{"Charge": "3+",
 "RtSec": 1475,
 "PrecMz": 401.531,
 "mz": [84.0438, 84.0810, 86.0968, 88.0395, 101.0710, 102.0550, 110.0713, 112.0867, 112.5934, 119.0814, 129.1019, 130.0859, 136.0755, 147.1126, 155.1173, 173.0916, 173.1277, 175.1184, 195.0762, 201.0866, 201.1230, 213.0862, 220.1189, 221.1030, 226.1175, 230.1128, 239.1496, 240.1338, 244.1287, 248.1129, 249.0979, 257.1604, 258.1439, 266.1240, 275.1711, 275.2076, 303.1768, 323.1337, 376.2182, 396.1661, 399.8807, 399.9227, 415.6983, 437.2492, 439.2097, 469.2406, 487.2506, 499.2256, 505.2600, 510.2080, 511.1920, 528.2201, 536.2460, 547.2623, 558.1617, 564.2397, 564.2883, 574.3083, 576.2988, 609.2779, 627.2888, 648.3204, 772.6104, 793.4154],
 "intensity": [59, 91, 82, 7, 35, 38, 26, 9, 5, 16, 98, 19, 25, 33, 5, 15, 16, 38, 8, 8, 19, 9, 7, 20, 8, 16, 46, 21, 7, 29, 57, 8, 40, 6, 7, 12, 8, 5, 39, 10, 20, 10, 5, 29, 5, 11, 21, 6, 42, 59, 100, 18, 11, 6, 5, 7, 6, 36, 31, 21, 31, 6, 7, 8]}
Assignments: y1 +K at 147.1126 | y2 +Q at 275.1711 | y3 +T at 376.2182 | y4 +E at 505.2600 | y5 +A at 576.2988 | b2 +QH at 266.1240 | b4 +FD at 528.2201 | b5 +V at 627.2888 | y1-18 at 129.1019 | y1-17 at 130.0859 | y2-18 at 257.1604 | y2-17 at 258.1439 | y4-18 at 487.2506 | y4-18(2+) at 244.1287 | b2-18 at 248.1129 | b2-17 at 249.0979 | b3-17 at 396.1661 | b4-18 at 510.2080 | b4-17 at 511.1920 | b5-18 at 609.2779 | a1 at 101.0710 | int AE-28 at 173.0916 | int AE at 201.0866 | int TQ at 230.1128 | int HFDV at 499.2256 | immonium E-18 at 84.0438 | immonium K-17 at 84.0810 | immonium D at 88.0395 | immonium E at 102.0550 | immonium H at 110.0713
Likeliest peptide: QHFDVAETQK (confidence 99%)
Chemical formula: C52H79N15O18
Calculated mass: 1201.5728 Da
Matched intensity: 65%
Backbone bonds with an ion: 7 of 9
Residues whose order the peaks leave open: Q1-H2, F3-D4

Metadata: The sample was obtained from Schistosoma mansoni. Conditions of this sample: material: esophageal fragment of adult worm; time: adult, 45 days after mouse infection. Proteins were cut into peptides with trypsin. Mass spectrometer: Q Exactive HF.